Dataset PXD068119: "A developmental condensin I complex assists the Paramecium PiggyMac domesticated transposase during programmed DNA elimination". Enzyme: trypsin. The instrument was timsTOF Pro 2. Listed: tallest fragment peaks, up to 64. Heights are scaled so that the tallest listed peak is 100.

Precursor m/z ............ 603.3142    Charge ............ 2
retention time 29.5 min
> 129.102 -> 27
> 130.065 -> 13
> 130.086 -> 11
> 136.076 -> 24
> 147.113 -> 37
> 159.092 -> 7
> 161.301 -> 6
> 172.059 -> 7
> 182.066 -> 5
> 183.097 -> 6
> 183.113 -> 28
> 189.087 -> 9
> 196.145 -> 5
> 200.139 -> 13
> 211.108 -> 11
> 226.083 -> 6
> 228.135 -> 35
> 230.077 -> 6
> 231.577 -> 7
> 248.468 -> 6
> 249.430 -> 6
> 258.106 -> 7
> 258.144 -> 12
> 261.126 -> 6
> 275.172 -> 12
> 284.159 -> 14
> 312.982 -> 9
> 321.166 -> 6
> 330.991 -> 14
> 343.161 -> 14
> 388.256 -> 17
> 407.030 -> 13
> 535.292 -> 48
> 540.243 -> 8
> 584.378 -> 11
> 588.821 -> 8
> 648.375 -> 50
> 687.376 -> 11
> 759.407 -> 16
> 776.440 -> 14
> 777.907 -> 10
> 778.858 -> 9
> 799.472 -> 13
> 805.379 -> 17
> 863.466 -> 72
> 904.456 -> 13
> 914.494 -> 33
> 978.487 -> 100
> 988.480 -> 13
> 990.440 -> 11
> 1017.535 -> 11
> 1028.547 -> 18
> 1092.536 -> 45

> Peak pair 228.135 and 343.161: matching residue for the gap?
Between the peaks lies a gap of 115.026, matching aspartate (D), for which the residue mass is 115.027.

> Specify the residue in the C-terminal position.
Lysine (K)

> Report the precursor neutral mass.
1204.614 Da [(m/z − 1.00728) × 2].

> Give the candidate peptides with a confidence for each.
LNDSQIM[+15.9949]IQK
Reliability: very strong, 99%

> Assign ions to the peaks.
y8 (978.487), y7 (863.466), y5 (648.375), y4 (535.292), y9 (1092.536), y1 (147.113), b2 (228.135), y8-CH4SO (914.494), y1-H2O (129.102), y3 (388.256), y6-NH3 (759.407), y6 (776.440), b3 (343.161), a2 (200.139), y7-CH4SO (799.472), y2-NH3 (258.144), y2 (275.172), y5-CH4SO (584.378), b2-NH3 (211.108), y1-NH3 (130.086), b5-H2O (540.243), internal ND (230.077), internal IM[+15.9949] (261.126)

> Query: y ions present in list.
y1, y2, y3, y4, y5, y6, y7, y8 and y9.

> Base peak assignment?
For m/z 978.487, the assignment is y8: the last 8 residues (DSQIMIQK), charge 1+.